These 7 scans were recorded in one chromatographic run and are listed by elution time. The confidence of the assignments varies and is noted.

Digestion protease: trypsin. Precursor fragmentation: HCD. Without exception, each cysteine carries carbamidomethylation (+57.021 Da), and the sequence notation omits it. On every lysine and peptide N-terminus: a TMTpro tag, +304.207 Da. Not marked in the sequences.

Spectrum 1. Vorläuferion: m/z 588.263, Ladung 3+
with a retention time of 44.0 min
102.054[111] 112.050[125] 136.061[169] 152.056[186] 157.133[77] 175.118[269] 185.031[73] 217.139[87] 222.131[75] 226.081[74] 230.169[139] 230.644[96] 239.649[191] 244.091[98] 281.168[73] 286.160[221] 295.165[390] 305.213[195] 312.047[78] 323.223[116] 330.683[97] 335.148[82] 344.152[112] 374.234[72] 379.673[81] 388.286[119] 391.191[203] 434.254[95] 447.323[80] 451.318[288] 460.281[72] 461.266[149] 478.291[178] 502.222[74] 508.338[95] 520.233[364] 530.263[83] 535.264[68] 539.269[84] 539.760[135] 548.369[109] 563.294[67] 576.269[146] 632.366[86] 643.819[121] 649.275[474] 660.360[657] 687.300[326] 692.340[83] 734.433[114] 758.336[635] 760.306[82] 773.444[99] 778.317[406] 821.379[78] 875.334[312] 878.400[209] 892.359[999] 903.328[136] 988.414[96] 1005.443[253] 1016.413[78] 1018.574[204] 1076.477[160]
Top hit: S(ph)SQALNEEESER
Probability correct: 75%
Close rivals: SS(ph)QALNEEESER, 20%
The peaks do not settle the modification site.
Peak assignments for the first candidate: 102.054: imm. E, 175.118: y1, 226.081: internal NE-H2O, 244.091: internal NE, 305.213: intact tag, 391.191: y3, 461.266: b2-H3PO4, 502.222: y4-H2O, 520.233: y4, 649.275: y5, 660.360: b4-H3PO4, 687.300: b3, 758.336: b4, 760.306: y6-H2O, 773.444: b5-H3PO4, 778.317: y6, 875.334: y7-NH3, 892.359: y7, 988.414: y8-NH3, 1005.443: y8, 1076.477: y9

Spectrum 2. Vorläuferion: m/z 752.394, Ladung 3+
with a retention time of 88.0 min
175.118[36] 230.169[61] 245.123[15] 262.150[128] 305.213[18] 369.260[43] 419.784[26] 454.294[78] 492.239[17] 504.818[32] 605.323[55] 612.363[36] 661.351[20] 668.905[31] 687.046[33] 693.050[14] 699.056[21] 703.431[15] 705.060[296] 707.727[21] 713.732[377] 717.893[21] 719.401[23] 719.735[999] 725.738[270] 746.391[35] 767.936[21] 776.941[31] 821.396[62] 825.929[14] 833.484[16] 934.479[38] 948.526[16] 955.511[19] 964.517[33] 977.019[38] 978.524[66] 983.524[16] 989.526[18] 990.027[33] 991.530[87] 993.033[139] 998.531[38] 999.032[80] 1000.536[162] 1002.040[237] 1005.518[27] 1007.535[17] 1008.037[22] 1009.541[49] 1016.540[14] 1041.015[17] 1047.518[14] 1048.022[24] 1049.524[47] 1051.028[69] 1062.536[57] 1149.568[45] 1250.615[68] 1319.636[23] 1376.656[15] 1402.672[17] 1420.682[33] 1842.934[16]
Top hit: KTS(ph)TSGAISELTESR
Probability correct: 98%
Molecular formula: C79[13C]14H162N21[15N]4O36P | Theoretical neutral mass: 2254.1703 Da | Bonds covered: 12 of 14 | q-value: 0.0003 | Order taken from the database: S9-E10, T12-E13
Peak assignments: 175.118: y1, 245.123: y2-NH3, 262.150: y2, 305.213: intact tag, 369.260: b1++, 419.784: b2++, 454.294: b3-H3PO4++, 492.239: y4, 504.818: b4-H3PO4++, 605.323: y5, 612.363: b7-H3PO4++, 661.351: b7++, 668.905: b8-H3PO4++, 717.893: b8++, 719.735: parent-H3PO4+++, 746.391: parent-H2O+++, 776.941: b10-H3PO4++, 821.396: y7, 825.929: b10++, 833.484: b11-H3PO4++, 934.479: y8, 948.526: b13-H3PO4++, 1005.518: y9, 1062.536: y10, 1149.568: y11, 1250.615: y12, 1319.636: y13-H3PO4, 1420.682: y14-H3PO4

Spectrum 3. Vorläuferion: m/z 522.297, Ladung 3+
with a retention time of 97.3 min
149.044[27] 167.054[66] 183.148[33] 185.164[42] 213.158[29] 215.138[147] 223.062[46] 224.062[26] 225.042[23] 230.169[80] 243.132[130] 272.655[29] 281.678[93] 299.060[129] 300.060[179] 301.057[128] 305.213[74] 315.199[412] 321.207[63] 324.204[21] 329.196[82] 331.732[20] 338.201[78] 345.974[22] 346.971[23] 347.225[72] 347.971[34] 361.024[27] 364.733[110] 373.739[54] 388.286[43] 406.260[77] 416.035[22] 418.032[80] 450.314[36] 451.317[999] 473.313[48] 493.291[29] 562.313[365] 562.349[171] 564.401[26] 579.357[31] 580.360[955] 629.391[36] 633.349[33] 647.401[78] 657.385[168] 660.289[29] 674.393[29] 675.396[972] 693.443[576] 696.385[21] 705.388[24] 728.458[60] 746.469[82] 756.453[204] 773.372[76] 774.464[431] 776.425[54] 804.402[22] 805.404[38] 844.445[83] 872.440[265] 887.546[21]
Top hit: TSS(ph)LVLEK
Probability correct: 95%
Molecular formula: C54[13C]14H120N11[15N]4O23P | Theoretical neutral mass: 1563.8770 Da | Bonds covered: 7 of 7 | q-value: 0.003 | Order taken from the database: none
Peak assignments: 185.164: internal LV-CO, 213.158: internal LV, 215.138: internal LE-CO, 243.132: internal LE, 281.678: y2-H2O++, 305.213: intact tag, 347.225: y3++, 406.260: b1, 451.317: y1, 493.291: b2, 562.313: b3-H3PO4, 562.349: y2-H2O, 580.360: y2, 660.289: b3, 675.396: b4-H3PO4, 693.443: y3, 773.372: b4, 774.464: b5-H3PO4, 844.445: a5, 872.440: b5, 887.546: b6-H3PO4

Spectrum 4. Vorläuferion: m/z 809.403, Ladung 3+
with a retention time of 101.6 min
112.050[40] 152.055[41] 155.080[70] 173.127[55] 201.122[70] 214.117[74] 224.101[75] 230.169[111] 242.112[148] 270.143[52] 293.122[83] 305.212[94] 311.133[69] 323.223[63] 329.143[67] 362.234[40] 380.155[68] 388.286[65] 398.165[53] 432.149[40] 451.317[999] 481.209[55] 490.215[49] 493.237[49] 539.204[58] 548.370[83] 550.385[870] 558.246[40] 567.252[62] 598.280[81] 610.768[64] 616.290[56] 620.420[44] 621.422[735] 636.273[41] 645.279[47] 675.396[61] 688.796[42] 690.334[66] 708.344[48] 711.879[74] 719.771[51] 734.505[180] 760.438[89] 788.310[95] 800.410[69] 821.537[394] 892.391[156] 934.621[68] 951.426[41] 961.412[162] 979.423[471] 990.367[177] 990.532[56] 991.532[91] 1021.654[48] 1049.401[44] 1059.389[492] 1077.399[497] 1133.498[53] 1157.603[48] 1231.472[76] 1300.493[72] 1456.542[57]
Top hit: GSS(ph)GDSDSPGSSSLSLAVK
Probability correct: 50%
Close rivals: GS(ph)SGDSDSPGSSSLSLAVK, 30%; GSSGDS(ph)DSPGSSSLSLAVK, 15%
The peaks do not settle the modification site.
Peak assignments for the first candidate: 155.080: internal PG, 173.127: internal SL-CO, 201.122: internal SL, 224.101: internal SPG-H2O, 242.112: internal SPG, 305.212: intact tag, 329.143: internal SPGS, 362.234: b1, 451.317: y1, 550.385: y2, 621.422: y3, 675.396: y11++, 690.334: b5-H3PO4, 734.505: y4, 788.310: b5, 821.537: y5, 892.391: b7-H3PO4, 934.621: y6, 979.423: b8-H3PO4, 990.367: b7, 1021.654: y7, 1049.401: a8, 1059.389: b8-H2O, 1077.399: b8, 1133.498: b10-H3PO4, 1231.472: b10, 1300.493: b11-H2O

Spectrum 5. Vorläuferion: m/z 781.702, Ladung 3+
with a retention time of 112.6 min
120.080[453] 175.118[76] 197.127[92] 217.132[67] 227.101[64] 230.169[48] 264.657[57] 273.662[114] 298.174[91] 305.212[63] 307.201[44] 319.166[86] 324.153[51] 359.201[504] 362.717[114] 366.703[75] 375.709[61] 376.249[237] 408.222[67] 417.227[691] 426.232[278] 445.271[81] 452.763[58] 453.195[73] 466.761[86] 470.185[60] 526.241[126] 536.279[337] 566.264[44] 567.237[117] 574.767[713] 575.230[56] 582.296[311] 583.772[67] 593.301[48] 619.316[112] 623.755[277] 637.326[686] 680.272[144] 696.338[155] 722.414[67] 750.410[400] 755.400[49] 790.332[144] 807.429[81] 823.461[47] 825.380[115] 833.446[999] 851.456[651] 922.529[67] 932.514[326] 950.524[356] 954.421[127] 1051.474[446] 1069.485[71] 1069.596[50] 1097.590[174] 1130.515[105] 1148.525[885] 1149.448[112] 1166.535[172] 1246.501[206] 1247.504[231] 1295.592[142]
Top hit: ACTLTVFPPEENPGS(ph)PSR
Probability correct: 98%
Molecular formula: C92[13C]7H157N24[15N]2O35PS | Theoretical neutral mass: 2342.0939 Da | Bonds covered: 11 of 17 | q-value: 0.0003 | Order taken from the database: P9-N12, P13-S15, P16-S17
Peak assignments: 120.080: imm. F, 175.118: y1, 227.101: internal PE, 305.212: intact tag, 324.153: internal PPE, 359.201: y3, 376.249: b1, 453.195: internal PPEE, 470.185: internal PEEN, 526.241: y10-H3PO4++, 536.279: b2, 567.237: internal PPEEN, 574.767: y11-H3PO4++, 575.230: y10++, 582.296: y6-H3PO4, 619.316: b3-H2O, 623.755: y11++, 637.326: b3, 680.272: y6, 696.338: y7-H3PO4, 722.414: a4, 750.410: b4, 823.461: a5, 825.380: y8-H3PO4, 833.446: b5-H2O, 851.456: b5, 922.529: a6, 932.514: b6-H2O, 950.524: b6, 954.421: y9-H3PO4, 1051.474: y10-H3PO4, 1069.596: a7, 1097.590: b7, 1148.525: y11-H3PO4, 1149.448: y10, 1246.501: y11, 1247.504: y11 M+1, 1295.592: y12-H3PO4

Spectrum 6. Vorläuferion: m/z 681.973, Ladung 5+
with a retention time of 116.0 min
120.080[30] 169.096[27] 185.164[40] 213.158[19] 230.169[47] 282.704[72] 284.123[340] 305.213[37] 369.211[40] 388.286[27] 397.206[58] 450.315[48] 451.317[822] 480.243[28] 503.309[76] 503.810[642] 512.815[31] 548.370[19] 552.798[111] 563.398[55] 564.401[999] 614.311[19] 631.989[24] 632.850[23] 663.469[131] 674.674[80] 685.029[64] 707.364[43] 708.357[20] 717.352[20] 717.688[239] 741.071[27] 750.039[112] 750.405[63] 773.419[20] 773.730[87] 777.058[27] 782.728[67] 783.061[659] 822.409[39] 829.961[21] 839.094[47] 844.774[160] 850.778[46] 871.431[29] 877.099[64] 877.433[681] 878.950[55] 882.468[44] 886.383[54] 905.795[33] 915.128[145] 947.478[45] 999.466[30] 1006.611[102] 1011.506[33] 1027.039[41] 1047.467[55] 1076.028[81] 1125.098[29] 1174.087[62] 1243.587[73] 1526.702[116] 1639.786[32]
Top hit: GEKT(ph)PPDTELHQEPVPADLVLK
Probability correct: 95%
Molecular formula: C131[13C]21H249N30[15N]6O48P | Theoretical neutral mass: 3404.8414 Da | Bonds covered: 14 of 21 | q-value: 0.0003 | Order taken from the database: G1-T4, P5-D7, T8-E9, P16-A17
Peak assignments: 169.096: internal PA, 185.164: internal LV-CO, 213.158: internal LV, 282.704: y2++, 284.123: internal PAD, 305.213: intact tag, 397.206: internal PADL, 451.317: y1, 480.243: internal PVPAD, 503.810: b4-H3PO4++, 552.798: b4++, 564.401: y2, 631.989: b11+++, 663.469: y3, 674.674: b12+++, 707.364: b7++, 717.688: b13+++, 750.039: b14+++, 773.419: b9-H3PO4++, 783.061: b15+++, 822.409: b9++, 829.961: b10-H3PO4++, 839.094: b17+++, 877.433: b18+++, 878.950: b10++, 915.128: b19+++, 947.478: b11++, 1006.611: b4-H3PO4, 1011.506: b12++, 1027.039: b13-H3PO4++, 1076.028: b13++, 1125.098: b15-H3PO4++, 1174.087: b15++

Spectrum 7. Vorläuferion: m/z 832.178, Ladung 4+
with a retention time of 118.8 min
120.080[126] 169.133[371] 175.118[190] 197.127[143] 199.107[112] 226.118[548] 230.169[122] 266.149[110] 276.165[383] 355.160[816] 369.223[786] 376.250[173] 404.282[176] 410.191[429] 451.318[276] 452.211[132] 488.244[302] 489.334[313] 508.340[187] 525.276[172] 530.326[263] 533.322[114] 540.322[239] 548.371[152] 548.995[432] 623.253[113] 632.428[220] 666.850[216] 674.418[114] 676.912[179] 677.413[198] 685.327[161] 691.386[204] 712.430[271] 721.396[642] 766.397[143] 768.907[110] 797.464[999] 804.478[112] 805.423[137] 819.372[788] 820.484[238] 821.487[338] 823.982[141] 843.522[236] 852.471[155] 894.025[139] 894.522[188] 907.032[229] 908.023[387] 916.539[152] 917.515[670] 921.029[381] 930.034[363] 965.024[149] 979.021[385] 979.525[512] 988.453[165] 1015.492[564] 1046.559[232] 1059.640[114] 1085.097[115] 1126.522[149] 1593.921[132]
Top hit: VEASIVRPPVATS(ph)PPAPQEPVPVSS(ph)PPR
Probability correct: 70%
Close rivals: VEASIVRPPVATS(ph)PPAPQEPVPVS(ph)SPPR, 20%; VEASIVRPPVAT(ph)SPPAPQEPVPVSS(ph)PPR, 10%
The peaks do not settle the modification site.
Peak assignments for the first candidate: 169.133: internal PV-CO, 175.118: y1, 197.127: internal PV, 226.118: internal PQ, 266.149: internal PPA, 355.160: internal PQE, 369.223: y3, 404.282: b1, 410.191: y7++, 452.211: internal PQEP, 525.276: y5-H3PO4, 530.326: b7++, 533.322: b2, 623.253: y5, 676.912: b10++, 677.413: b10++ M+1, 685.327: y12++, 691.386: b4, 712.430: b11++, 721.396: y7-H3PO4, 768.907: y15-H3PO4++, 797.464: b13-H3PO4++, 804.478: b5, 819.372: y7, 894.522: b15-H3PO4++, 917.515: y9-H3PO4, 930.034: b16-H3PO4++, 979.021: b16++, 979.525: b16++ M+1, 1015.492: y9, 1046.559: y10-H3PO4, 1059.640: b7, 1126.522: y10-H2O, 1593.921: b13-H3PO4